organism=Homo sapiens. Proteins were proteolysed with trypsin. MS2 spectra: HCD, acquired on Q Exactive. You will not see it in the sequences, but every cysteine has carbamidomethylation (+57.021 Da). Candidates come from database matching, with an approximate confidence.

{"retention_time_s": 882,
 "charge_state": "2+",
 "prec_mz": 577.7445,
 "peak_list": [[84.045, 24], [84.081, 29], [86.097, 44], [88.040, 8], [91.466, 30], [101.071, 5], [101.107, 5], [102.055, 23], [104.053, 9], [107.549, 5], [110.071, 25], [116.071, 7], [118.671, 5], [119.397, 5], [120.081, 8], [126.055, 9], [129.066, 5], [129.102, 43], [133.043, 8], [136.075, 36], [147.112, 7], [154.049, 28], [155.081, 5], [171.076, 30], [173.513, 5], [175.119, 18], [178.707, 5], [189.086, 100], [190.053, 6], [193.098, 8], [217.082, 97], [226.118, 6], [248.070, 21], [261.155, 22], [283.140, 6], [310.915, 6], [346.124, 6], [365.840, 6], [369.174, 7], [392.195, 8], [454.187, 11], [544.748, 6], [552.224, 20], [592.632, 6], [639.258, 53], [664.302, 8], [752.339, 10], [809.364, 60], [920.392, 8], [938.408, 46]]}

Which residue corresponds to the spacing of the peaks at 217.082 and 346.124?
That is a gap of 129.042, so it matches glutamate (E) (residue mass 129.043).

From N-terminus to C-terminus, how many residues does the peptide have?
10 residues in total.

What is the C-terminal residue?
Lysine [K].

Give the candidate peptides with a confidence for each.
SEEGLSCMNK
Reliability: 99%

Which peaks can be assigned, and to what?
a2 (189.09) | b2 (217.08) | y7 (809.36) | y5 (639.26) | y8 (938.41) | immonium L/I (86.10) | y1-H2O (129.10) | immonium K-NH3 (84.08) | immonium E-H2O (84.05) | immonium E (102.06) | y2 (261.16) | internal SC (248.07) | y4 (552.22) | y6 (752.34) | immonium M (104.05) | y3 (392.20) | y8-H2O (920.39) | immonium C(cam) (133.04) | y1 (147.11) | b3 (346.12) | immonium K (101.11)

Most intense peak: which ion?
m/z 189.086 is identified as a2, representing the first 2 residues (SE), charge 1+, minus CO.